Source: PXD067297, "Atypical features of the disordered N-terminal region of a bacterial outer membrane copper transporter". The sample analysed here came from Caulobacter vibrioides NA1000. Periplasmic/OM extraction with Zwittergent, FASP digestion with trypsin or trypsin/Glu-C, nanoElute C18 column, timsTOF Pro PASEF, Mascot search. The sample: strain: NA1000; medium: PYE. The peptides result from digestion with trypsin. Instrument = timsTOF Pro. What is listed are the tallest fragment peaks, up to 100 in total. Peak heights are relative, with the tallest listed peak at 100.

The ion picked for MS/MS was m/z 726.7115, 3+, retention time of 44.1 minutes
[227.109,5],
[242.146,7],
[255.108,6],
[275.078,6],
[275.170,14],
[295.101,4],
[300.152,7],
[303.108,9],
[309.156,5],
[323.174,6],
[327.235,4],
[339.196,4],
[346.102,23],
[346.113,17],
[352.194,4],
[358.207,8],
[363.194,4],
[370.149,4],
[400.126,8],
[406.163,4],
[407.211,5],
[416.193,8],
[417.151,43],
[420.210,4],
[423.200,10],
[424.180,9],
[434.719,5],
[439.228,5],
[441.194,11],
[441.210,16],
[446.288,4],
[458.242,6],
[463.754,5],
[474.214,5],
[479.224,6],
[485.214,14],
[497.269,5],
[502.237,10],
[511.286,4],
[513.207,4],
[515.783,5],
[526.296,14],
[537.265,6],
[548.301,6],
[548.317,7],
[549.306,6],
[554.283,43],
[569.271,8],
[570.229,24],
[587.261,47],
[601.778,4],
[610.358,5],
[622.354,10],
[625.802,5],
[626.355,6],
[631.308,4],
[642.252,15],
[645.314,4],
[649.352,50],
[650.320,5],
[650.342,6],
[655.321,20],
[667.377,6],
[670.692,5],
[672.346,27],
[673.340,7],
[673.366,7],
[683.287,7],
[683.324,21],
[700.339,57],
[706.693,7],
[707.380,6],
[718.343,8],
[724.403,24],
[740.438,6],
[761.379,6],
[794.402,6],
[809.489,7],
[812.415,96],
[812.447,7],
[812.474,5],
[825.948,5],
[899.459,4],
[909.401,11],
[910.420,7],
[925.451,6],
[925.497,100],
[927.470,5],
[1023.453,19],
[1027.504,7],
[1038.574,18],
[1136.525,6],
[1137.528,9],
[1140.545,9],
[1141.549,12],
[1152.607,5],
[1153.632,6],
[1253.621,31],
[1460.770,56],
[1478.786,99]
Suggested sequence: NC(cam)AALGIPAGTNIIYTSSVAGK
Confidence: 99%
Explained intensity: 57%; Cleavages seen: 13 of 21; Protein match: TonB-dependent outer membrane receptor ChvT (chvT, A0A0H3CCA6); Position in protein: 798-819; Species: Caulobacter vibrioides; Observed mass: 2177.113 Da; Residues the ladder does not order: N1-C2, L5-G6, P8-G10, S17-V19, A20-K22
Fragment assignments:
y9: 925.497
y15: 1478.786
y8: 812.415
b7: 700.339
y15-H2O: 1460.770
y7: 649.352
b6: 587.261
b4: 417.151
b13: 1253.621
a7: 672.346
b6-NH3: 570.229
b7-NH3: 683.324
y10: 1038.574
b3: 346.113
internal PAGTN: 441.210
y3: 275.170
b12: 1140.545
b4-NH3: 400.126
internal C(cam)AAL: 416.193
y8-H2O: 794.402
y6: 548.301
b2: 275.078
b10: 925.451
y11: 1152.607
y10-NH3 2+: 511.286
b5-NH3: 513.207